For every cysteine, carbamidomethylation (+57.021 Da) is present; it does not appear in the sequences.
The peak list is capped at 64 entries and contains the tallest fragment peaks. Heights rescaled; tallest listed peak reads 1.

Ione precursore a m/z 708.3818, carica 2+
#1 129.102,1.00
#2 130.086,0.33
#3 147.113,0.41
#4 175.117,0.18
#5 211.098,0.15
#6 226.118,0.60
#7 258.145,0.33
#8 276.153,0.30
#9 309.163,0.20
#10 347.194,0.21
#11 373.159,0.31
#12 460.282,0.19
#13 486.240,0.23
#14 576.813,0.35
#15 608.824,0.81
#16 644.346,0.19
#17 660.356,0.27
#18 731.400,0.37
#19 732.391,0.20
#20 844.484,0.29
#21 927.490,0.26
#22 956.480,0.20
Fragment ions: 147.11: y1 | 276.15: y2 | 347.19: y3 | 460.28: y4 | 660.36: y6 | 731.40: y7 | 844.48: y8 | 608.82: y11 2+ | 644.35: y12 2+ | 956.48: b9 | 129.10: y1-H2O | 130.09: y1-NH3 | 258.15: y2-H2O | 226.12: PQ internal | 373.16: PQM[+15.9949] internal | 486.24: PQM[+15.9949]I internal
Best match: KAPQM[+15.9949]IAAELAEK [99%]
Formula: C61H106N16O20S
Share of listed intensity explained: 82%
Bonds covered: 9 of 12
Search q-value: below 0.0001
Source protein: Arginine--tRNA ligase (argS, Q04I94)
Neutral mass: 1414.749 Da

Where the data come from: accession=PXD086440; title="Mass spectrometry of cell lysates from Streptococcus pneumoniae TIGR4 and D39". Organisms in this study: Streptococcus pneumoniae TIGR4 and Streptococcus pneumoniae D39. The sample: strain: D39; genotype: wild type; material: cell lysate; extract: size-exclusion fractions 4-5, >10 kDa, SDS-PAGE band. The proteins underwent trypsin digestion. The peptides were measured on Q Exactive HF.